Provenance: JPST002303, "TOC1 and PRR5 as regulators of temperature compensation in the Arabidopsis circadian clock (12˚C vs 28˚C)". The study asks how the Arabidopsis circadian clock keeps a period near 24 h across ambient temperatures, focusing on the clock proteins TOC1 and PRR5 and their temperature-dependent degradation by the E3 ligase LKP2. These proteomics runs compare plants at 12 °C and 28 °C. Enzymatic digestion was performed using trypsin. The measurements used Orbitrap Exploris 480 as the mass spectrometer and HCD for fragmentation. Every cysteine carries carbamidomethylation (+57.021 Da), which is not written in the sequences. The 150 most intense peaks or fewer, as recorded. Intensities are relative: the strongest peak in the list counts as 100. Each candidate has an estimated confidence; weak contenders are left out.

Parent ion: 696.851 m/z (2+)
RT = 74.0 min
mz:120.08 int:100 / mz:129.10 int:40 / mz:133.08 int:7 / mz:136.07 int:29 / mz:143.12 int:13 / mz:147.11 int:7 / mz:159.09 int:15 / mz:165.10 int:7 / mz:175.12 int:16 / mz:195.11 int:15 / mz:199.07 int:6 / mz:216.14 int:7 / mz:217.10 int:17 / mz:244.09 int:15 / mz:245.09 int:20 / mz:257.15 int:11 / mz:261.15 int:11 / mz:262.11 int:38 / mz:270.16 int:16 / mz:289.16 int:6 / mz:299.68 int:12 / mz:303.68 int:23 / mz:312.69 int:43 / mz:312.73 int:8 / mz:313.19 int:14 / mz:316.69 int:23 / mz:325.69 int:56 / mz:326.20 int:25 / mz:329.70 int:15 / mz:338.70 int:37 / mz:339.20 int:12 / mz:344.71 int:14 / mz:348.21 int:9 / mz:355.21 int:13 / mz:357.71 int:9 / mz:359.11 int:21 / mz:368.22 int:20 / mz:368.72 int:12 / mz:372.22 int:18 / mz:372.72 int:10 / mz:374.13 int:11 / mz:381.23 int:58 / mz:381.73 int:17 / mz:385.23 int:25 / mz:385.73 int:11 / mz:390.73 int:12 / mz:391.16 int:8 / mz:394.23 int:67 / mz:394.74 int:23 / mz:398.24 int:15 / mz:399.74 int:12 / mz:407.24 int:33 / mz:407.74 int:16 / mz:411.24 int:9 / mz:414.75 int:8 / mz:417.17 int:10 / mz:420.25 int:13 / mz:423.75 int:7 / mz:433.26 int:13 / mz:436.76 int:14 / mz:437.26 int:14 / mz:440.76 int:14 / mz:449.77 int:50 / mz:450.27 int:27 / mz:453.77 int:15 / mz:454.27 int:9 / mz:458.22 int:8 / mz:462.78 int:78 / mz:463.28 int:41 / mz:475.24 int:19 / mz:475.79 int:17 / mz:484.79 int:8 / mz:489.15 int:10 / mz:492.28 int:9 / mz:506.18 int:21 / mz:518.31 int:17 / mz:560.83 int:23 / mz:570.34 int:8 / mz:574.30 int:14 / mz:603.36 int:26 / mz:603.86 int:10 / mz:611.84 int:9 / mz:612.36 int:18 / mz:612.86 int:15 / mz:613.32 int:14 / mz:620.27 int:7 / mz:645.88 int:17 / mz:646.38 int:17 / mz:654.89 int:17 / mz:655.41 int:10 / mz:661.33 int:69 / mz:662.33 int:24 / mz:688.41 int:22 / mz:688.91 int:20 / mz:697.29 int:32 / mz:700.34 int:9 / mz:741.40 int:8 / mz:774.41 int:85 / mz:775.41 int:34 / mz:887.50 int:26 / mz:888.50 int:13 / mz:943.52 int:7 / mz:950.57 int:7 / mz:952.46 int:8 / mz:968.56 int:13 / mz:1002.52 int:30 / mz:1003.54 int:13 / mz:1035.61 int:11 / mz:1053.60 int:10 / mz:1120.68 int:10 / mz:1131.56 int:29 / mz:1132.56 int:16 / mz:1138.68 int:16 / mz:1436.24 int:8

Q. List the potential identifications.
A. FNEDIISVWNR
Probability: 0.99

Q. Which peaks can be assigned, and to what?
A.
120.08,immonium F
159.09,immonium W
175.12,y1
245.09,b2-17
262.11,b2
359.11,internal NED
374.13,b3-17
391.16,b3
475.24,y3
489.15,b4-17
506.18,b4
574.30,y4
661.33,y5
662.33,y5 iso1
774.41,y6
775.41,y6 iso1
887.50,y7
888.50,y7 iso1
1002.52,y8
1131.56,y9
1132.56,y9 iso1

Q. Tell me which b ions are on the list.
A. b2, b3 and b4.

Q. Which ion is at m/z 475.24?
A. That peak, m/z 475.24, is y3: the last 3 residues (WNR), charge 1+.